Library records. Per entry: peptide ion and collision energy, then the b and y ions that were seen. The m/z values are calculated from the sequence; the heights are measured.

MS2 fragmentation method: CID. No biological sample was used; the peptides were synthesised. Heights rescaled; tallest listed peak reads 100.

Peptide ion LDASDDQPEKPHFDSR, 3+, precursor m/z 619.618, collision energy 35
229.118 9 b2
262.151 31 y2
300.155 3 b3
331.156 1 y5²⁺
379.683 3 y6²⁺
387.187 1 b4
443.730 8 y7²⁺
502.214 3 b5
524.246 3 y4
556.778 20 y9²⁺
598.775 3 b11²⁺
661.305 2 y5
667.305 2 b12²⁺
678.321 23 y11²⁺
735.834 16 y12²⁺
745.300 6 b7
758.358 11 y6
779.350 29 y13²⁺
798.352 78 b14²⁺
814.869 100 y14²⁺
842.353 1 b8
872.382 53 y15²⁺
886.453 2 y7
971.395 3 b9
1099.490 2 b10
1112.548 2 y9

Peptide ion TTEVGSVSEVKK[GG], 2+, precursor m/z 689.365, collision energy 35
203.103 2 b2
261.156 4 y1
332.145 20 b3
389.251 21 y2
402.235 1 y6²⁺
431.214 12 b4
445.751 6 y7²⁺
474.261 4 y8²⁺
488.319 23 y3
523.796 13 y9²⁺
559.290 5 b11²⁺
575.267 11 b6
588.317 74 y10²⁺
617.362 22 y4
638.841 37 y11²⁺
674.336 20 b7
704.394 82 y5
761.368 6 b8
803.462 25 y6
890.494 30 y7
947.516 100 y8
989.479 8 b10
1046.584 37 y9
1117.573 2 b11
1175.627 13 y10

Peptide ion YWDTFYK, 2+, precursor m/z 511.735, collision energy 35
310.176 2 y2
350.150 32 b2
457.245 2 y3
465.177 4 b3
558.292 8 y4
673.319 100 y5
859.398 15 y6
876.356 2 b6

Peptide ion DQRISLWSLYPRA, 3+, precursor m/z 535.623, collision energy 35
244.093 4 b2
246.156 2 y2
253.640 4 y4²⁺
300.659 5 b5²⁺
310.182 6 y5²⁺
343.209 45 y3
353.698 13 y6²⁺
357.201 7 b6²⁺
400.194 12 b3
446.737 46 y7²⁺
450.240 31 b7²⁺
493.756 43 b8²⁺
503.279 18 y8²⁺
506.272 100 y4
513.278 26 b4
546.795 1 y9²⁺
550.298 29 b9²⁺
600.310 7 b5
603.338 2 y10²⁺
619.356 31 y5
631.830 25 b10²⁺
680.356 4 b11²⁺
681.388 5 y11²⁺
706.388 29 y6
713.394 20 b6
745.417 1 y12²⁺
758.407 10 b12²⁺
892.468 3 y7
899.473 12 b7
986.505 5 b8
1099.589 3 b9